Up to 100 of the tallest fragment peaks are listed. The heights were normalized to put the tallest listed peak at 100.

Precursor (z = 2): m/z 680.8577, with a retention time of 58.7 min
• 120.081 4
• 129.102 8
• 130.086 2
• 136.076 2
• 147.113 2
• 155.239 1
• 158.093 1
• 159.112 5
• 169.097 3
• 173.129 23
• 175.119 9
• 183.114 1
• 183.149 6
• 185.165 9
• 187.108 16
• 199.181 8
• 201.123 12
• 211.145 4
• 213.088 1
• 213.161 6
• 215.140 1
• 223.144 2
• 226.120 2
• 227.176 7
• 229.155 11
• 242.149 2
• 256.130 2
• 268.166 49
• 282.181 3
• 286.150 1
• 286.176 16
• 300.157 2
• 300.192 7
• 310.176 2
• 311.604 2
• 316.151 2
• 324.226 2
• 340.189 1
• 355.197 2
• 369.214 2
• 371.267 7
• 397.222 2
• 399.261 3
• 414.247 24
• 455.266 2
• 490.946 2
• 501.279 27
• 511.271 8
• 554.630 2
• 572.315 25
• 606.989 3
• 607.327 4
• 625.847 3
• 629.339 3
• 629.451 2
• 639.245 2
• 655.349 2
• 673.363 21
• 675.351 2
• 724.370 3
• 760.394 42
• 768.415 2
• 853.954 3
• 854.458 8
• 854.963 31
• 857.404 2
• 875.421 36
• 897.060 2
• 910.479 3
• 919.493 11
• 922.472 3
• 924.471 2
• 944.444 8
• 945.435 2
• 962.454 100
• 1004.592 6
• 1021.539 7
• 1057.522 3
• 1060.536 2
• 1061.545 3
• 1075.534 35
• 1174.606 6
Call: VSVLSDSTASPAAR
Match probability: 99%
PTMs: none; Error: +1.1 ppm; Matched intensity: 72%; Bond coverage: 10 of 13; Source protein: Interferon-related developmental regulator 2 (IFRD2, Q12894); Position in protein: 167-180; Taxon: Homo sapiens
Labelled peaks: {"158.093": "y1-NH3", "159.112": "a2", "169.097": "b2-H2O", "173.129": "internal LS-CO", "175.119": "y1", "183.114": "internal LS-H2O", "185.165": "internal VL-CO", "187.108": "b2", "201.123": "internal LS", "213.161": "internal VL", "256.130": "internal ASP", "268.166": "b3-H2O", "282.181": "internal SVL-H2O", "286.176": "b3", "300.192": "internal SVL", "316.151": "internal LSD", "371.267": "a4", "397.222": "y4-NH3", "399.261": "b4", "414.247": "y4", "501.279": "y5", "572.315": "y6", "655.349": "y7-H2O", "673.363": "y7", "760.394": "y8", "857.404": "y9-H2O", "875.421": "y9", "944.444": "y10-H2O", "945.435": "y10-NH3", "962.454": "y10", "1057.522": "y11-H2O", "1075.534": "y11", "1174.606": "y12"}

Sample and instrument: Sample: Homo sapiens. Method used for fragmentation: HCD.